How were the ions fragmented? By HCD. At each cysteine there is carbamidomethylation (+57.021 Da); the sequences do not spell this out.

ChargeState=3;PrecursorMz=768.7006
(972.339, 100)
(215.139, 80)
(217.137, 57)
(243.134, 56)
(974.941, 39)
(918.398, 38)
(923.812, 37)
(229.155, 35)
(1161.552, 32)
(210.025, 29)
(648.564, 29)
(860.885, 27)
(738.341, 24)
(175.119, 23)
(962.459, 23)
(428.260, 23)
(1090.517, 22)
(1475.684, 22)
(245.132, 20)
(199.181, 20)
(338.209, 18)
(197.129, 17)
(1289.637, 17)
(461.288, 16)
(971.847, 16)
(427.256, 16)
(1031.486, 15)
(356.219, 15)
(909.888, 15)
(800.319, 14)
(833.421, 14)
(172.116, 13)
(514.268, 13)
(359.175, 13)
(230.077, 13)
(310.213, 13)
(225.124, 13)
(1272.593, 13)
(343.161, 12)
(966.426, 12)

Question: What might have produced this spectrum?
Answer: ELILDNMGEQAQEQEDWKK (99%)

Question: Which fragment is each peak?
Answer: a2+ 215.14, b2-H2O+ 225.12, int. DN 230.08, b2+ 243.13, b3-H2O+ 338.21, int. LDN 343.16, b3+ 356.22, y3+ 461.29, y12++ 738.34, y6+ 833.42, y14++ 860.89, y15-NH3++ 909.89, y15++ 918.40, y7+ 962.46, y16-NH3++ 966.43, y16++ 974.94, y17++ 1031.49, y8+ 1090.52, y9+ 1161.55, y10-NH3+ 1272.59, y12+ 1475.68

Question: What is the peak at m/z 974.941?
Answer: At m/z 974.941 the ion is y16++, which denotes the last 16 residues (LDNMGEQAQEQEDWKK), charge 2+.

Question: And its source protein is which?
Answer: Transmembrane emp24 domain-containing protein 5 (TMED5, Q9Y3A6), residues 123 to 141.